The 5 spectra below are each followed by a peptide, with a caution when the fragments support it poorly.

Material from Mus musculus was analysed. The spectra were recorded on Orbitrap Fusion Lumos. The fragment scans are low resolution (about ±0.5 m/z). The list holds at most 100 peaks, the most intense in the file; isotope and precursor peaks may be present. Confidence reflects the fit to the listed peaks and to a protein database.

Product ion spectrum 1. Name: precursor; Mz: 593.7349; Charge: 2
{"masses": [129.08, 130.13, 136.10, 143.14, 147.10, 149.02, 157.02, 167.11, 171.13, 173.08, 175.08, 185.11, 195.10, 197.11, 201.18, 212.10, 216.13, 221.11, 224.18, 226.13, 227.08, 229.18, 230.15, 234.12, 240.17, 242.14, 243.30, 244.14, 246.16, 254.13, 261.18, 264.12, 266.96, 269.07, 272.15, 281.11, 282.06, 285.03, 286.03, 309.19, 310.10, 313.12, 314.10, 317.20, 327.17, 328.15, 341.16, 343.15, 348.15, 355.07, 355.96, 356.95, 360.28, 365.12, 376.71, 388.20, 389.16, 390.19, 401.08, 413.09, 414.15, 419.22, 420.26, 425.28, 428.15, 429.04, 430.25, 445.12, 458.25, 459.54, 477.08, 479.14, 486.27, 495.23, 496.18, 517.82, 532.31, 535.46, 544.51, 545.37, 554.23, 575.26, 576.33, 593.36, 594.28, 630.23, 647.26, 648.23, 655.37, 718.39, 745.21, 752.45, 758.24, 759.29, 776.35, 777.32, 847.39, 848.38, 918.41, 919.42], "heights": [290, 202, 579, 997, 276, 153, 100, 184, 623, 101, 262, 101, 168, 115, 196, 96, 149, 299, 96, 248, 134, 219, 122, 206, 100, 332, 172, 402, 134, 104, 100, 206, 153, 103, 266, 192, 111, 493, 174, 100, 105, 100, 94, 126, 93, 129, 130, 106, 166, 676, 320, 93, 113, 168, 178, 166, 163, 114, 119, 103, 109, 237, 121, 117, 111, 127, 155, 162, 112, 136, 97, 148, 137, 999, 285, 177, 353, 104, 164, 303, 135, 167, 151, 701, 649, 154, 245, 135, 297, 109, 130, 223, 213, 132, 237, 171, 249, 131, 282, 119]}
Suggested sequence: GLAAEDSGGDS(ph)K
How sure: good, 90%
Could also be: GLAAEDS(ph)GGDSK, speculative, 5%
The peaks do not settle the modification site.
Calculated mass: 1185.4551 Da; Mass error: +0.1 ppm; Bonds covered: 8 of 11; Source protein: N-alpha-acetyltransferase 10 (Naa10, Q9QY36); Measured neutral mass: 1185.455 Da; Residues whose order the peaks leave open: G1-L2, S7-G8, D10-S11
Fragment ions (top candidate):
y1 147.10
y3 429.04
y4 486.27
y6 630.23
y7 745.21
b2 171.13
b3 242.14
b4 313.12
b9 758.24
y1-H2O 129.08
y2-H3PO4 216.13
y4-H3PO4 388.20
y5-H3PO4 445.12
y6-H3PO4 532.31
y7-H3PO4 647.26
y8-H3PO4 776.35
y9-H3PO4 847.39
y10-H3PO4 918.41
b3-H2O 224.18
a2 143.14
a5 414.15
y7-H3PO4 M+1 648.23
b9 M+1 759.29
y9-H3PO4 M+1 848.38
y10-H3PO4 M+1 919.42

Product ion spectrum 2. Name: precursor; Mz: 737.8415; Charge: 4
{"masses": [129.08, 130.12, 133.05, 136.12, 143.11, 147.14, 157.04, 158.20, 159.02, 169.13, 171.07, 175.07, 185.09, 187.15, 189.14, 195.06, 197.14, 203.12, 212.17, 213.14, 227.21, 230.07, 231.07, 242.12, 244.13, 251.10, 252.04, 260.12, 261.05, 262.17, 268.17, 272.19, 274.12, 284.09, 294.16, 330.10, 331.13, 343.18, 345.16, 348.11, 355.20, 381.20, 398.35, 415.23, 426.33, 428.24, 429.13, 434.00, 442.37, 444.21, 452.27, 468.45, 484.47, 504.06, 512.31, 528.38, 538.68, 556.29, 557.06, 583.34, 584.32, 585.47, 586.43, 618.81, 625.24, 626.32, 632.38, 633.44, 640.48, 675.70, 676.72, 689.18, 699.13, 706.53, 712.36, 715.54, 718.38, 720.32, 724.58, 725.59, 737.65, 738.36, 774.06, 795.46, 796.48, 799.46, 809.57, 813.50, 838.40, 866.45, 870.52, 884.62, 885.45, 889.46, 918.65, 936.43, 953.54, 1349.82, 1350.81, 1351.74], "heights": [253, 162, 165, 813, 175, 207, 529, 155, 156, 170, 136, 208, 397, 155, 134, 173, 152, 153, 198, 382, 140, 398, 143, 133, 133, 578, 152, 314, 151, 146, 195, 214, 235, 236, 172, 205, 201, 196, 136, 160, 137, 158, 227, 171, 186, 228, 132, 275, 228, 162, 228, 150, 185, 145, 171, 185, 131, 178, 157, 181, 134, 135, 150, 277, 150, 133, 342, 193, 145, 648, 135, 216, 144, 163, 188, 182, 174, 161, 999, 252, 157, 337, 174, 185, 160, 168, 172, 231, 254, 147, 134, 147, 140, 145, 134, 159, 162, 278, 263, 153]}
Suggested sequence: SPPVAMETASTGMAAVPDALDHS(ph)PSSTLK
How sure: tentative, 60%
Could also be: SPPVAMETASTGMAAVPDALDHSPSST(ph)LK, speculative, 20%; SPPVAMETASTGMAAVPDALDHSPSS(ph)TLK, speculative, 10%
The peaks do not settle the modification site.
Source protein: Reticulon-1 (Rtn1, Q8K0T0); Measured neutral mass: 2947.337 Da
Fragment ions (top candidate):
y1 147.14
y2 260.12
y6 632.38
y7 799.46
y8 936.43
y13++ 724.58
y14++ 774.06
y15++ 809.57
b2 185.09
b4 381.20
b5 452.27
b6 583.34
b7 712.36
b8 813.50
y1-H2O 129.08
y8-H3PO4 838.40
b9-H2O 866.45
a2 157.04
y13-H3PO4++ or y12++ 675.70
y9-H3PO4 or b10-H2O 953.54

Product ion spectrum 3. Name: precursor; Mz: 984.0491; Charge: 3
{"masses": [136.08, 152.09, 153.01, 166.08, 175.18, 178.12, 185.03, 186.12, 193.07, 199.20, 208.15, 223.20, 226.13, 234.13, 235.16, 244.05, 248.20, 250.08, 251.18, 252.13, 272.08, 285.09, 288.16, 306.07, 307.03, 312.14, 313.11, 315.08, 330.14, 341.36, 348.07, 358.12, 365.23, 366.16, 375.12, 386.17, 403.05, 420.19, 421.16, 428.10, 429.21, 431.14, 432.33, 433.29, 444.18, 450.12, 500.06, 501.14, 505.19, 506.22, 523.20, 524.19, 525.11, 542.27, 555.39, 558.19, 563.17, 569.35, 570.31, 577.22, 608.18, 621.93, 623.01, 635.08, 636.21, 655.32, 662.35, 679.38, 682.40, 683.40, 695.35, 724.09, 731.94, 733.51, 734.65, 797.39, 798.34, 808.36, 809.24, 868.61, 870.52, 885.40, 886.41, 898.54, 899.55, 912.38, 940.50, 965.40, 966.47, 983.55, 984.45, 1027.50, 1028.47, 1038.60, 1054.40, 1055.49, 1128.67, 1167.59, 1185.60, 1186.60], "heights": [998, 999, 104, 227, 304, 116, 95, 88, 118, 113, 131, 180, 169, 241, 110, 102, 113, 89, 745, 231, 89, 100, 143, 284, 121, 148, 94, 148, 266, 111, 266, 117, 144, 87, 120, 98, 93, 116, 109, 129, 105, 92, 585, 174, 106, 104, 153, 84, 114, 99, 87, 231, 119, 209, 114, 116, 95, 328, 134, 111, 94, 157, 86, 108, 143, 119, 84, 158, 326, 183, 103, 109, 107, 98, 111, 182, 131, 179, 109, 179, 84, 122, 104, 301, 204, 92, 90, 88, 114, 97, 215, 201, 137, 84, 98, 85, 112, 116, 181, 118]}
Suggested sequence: none found
Measured neutral mass: 2949.125 Da

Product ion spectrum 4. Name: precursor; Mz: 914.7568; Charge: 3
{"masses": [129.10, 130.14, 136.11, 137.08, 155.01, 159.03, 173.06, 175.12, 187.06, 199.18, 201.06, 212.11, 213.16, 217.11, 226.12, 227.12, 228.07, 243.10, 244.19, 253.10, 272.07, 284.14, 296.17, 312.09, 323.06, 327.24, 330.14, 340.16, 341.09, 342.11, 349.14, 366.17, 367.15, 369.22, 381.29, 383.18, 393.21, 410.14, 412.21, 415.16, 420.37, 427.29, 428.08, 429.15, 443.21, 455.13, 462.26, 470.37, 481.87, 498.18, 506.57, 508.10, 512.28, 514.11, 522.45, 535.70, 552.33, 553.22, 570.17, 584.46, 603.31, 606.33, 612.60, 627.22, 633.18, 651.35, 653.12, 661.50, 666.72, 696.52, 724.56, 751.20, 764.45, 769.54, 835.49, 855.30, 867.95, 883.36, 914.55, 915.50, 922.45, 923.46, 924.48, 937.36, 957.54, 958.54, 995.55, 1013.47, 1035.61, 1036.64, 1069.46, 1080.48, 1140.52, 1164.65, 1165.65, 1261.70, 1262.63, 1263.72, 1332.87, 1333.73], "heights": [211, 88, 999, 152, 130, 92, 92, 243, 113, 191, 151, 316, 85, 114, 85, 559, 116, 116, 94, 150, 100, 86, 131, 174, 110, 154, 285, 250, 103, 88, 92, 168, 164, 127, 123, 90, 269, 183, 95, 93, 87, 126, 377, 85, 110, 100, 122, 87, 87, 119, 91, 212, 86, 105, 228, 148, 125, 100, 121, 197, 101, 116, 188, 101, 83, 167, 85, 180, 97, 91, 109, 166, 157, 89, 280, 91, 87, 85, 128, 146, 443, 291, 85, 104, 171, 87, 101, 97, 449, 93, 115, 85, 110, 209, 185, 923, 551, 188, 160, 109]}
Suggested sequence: LSLES(ph)EGANEGATAAPELSALEEAFR
How sure: good, 90%
Could also be: LSLESEGANEGAT(ph)AAPELSALEEAFR, speculative, 5%
The peaks do not settle the modification site.
Calculated mass: 2741.2433 Da; Mass error: +1.9 ppm; Bonds covered: 12 of 25; Source protein: Tubulin polymerization-promoting protein (Tppp, Q7TQD2); Measured neutral mass: 2741.249 Da; Residues whose order the peaks leave open: L1-E4, S5-A14, A24-F25
Fragment ions (top candidate):
y1 175.12
y3 393.21
y4 522.45
y5 651.35
y6 764.45
y7 835.49
y8 922.45
y9 1035.61
y10 1164.65
y11 1261.70
y12 1332.87
b4 443.21
b5-H3PO4 512.28
b12-H3PO4 1140.52
y8 M+1 923.46
y9 M+1 1036.64
y10 M+1 1165.65
y11 M+1 1262.63
y12 M+1 1333.73

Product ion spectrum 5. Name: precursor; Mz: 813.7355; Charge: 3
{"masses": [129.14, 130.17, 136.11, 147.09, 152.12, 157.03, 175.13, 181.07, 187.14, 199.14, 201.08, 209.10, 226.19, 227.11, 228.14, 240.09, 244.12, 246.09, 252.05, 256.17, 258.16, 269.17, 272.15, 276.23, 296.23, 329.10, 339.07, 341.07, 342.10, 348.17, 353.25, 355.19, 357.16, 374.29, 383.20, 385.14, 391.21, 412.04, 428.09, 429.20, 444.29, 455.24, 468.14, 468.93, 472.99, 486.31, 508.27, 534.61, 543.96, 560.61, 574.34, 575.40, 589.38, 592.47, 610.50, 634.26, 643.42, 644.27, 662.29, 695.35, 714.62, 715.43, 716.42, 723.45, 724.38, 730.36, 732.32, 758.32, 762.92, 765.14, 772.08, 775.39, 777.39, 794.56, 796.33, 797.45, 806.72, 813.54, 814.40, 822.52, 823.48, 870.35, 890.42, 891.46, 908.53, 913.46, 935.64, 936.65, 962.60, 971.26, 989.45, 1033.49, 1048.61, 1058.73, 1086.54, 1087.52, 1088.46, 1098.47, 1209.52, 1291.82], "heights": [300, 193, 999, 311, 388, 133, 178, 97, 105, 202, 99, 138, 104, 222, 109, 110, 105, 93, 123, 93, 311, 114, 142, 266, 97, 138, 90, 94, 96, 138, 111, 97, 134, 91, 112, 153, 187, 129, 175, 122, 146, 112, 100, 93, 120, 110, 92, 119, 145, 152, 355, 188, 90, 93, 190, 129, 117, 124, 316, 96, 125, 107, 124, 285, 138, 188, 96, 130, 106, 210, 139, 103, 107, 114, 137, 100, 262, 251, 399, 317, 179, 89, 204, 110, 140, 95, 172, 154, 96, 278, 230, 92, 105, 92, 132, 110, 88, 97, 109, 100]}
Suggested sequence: RPTPASLVILNEHNS(ph)PEIDEK
How sure: firm, 99%
Could also be: none
Calculated mass: 2438.1843 Da; Mass error: +0.2 ppm; Bonds covered: 11 of 20; Source protein: Protein phosphatase 1 regulatory subunit 1C (Ppp1r1c, Q8BKK4); Measured neutral mass: 2438.185 Da; Residues whose order the peaks leave open: R1-T3, P4-L7, N11-E12, H13-N14, P16-I18
Fragment ions:
y1 147.09
y2 276.23
y3 391.21
y6 730.36
b3 355.19
b7 723.45
b8 822.52
b9 935.64
b10 1048.61
b12 1291.82
b14++ 772.08
y2-H2O 258.16
y4-H2O 486.31
y8-H3PO4 913.46
a2 226.19
a8 794.56
a1 or y1-H2O 129.14
b7 M+1 724.38
b8 M+1 823.48